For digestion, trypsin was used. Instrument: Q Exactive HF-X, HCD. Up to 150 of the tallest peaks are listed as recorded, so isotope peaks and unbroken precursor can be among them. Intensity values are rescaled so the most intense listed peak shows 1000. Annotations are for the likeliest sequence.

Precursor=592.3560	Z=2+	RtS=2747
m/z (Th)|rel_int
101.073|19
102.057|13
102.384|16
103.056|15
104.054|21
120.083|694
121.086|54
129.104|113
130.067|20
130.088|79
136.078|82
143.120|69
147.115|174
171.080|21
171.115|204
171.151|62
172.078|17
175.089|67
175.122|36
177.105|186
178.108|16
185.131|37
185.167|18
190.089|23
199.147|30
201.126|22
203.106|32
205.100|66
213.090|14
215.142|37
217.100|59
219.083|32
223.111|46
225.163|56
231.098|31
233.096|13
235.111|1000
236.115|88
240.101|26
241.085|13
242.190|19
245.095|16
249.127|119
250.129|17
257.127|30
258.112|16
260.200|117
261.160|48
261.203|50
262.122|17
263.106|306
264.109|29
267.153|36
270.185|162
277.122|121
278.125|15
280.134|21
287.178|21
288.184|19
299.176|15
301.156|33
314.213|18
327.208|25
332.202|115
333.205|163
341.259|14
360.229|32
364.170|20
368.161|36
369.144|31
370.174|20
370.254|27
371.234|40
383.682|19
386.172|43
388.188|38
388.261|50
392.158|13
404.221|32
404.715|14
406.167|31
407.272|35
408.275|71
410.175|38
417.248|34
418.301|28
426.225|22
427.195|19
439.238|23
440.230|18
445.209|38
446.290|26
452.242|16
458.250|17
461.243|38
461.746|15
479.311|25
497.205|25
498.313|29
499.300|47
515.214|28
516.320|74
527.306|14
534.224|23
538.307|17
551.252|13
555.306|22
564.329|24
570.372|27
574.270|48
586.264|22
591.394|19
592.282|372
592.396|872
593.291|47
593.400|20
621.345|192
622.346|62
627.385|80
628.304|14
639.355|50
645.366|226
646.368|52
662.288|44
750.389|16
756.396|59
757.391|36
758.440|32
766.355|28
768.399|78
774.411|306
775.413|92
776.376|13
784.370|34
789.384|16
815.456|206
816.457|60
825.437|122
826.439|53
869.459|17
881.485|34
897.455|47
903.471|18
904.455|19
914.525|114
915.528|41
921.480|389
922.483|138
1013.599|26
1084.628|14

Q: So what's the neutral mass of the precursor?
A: Neutral mass = 2 × (m/z − 1.00728) = 1182.697 Da.

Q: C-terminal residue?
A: K, that is, lysine.

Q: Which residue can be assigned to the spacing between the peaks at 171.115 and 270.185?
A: The residue matching the gap of 99.070 is valine (V), residue mass 99.068.

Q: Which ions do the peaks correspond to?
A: 104.054: imm. M, 129.104: y1-18, 130.088: y1-17, 143.120: a2, 147.115: y1, 171.115: b2, 242.190: a3, 261.160: y2, 270.185: b3, 360.229: y3, 570.372: y5, 627.385: y6, 758.440: y7, 815.456: y8, 816.457: y8 13C, 914.525: y9, 915.528: y9 13C, 1013.599: y10, 1084.628: y11

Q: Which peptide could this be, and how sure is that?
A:
* VAVVGMGPIVNK [very strong, 99%]
Probably mixed in: ARDGEGPTLIETVTYR (3+), giving 175.122: y1, 439.238: y3, 538.307: y4, 586.264: b6, 639.355: y5, 768.399: y6, 784.370: b8, 881.485: y7, 897.455: b9